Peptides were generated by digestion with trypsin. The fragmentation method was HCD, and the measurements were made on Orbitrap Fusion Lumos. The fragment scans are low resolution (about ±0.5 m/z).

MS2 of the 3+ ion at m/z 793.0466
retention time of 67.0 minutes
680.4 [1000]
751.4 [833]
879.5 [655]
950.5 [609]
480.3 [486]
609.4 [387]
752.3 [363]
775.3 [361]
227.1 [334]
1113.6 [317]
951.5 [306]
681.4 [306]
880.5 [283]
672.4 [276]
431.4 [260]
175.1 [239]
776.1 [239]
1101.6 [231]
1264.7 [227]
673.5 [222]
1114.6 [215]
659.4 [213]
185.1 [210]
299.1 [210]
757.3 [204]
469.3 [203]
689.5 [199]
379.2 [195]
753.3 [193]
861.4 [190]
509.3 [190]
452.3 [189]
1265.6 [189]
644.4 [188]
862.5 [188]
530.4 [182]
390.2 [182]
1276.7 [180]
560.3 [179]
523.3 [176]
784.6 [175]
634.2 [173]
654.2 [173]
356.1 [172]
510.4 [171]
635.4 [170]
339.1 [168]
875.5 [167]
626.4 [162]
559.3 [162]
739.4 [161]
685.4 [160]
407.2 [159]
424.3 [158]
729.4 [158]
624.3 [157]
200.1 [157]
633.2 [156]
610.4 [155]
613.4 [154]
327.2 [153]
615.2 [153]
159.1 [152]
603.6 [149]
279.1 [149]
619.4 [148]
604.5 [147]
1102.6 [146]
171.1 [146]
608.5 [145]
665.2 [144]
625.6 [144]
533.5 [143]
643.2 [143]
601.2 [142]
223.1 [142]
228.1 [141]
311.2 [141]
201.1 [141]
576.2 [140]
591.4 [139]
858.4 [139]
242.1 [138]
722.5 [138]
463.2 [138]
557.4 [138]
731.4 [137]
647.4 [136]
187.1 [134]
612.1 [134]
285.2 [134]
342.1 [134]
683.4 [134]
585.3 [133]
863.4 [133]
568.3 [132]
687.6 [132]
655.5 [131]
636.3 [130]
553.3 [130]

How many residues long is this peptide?
The peptide is 22 residues long.

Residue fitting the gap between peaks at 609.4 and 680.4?
Observed 71.0, residue mass 71.0, matched to alanine (A).

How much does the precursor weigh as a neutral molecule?
2376.118 Da. Working: subtract the proton mass 1.00728 from the m/z, then multiply by 3.

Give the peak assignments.
175.1 (y(1)+); 379.2 (y(3)+); 480.3 (y(4)+); 609.4 (y(5)+); 680.4 (y(6)+); 751.4 (y(7)+); 879.5 (y(8)+); 950.5 (y(9)+); 1113.6 (y(10)+); 1276.7 (y(11)+); 171.1 (b(2)+); 469.3 (b(5)+); 689.5 (b(7)+); 875.5 (b(9)+); 1101.6 (b(11)+); 1264.7 (b(12)+); 591.4 (y(5)-H2O+); 861.4 (y(8)-H2O+); 452.3 (b(5)-NH3+); 672.4 (b(7)-NH3+); 858.4 (b(9)-NH3+); 610.4 (y(5)+ M+1); 681.4 (y(6)+ M+1); 752.3 (y(7)+ M+1); 880.5 (y(8)+ M+1); 951.5 (y(9)+ M+1); 1102.6 (b(11)+ M+1); 1114.6 (y(10)+ M+1); 1265.6 (b(12)+ M+1)

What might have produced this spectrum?
GLANLGYADPEYYAQAAETGFR
Match confidence: 99%

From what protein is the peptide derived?
RNA-editing substrate-binding complex 8 protein HEAT repeats domain-containing protein (Tb10.6k15.0150, Q389W4), residues 420 to 441.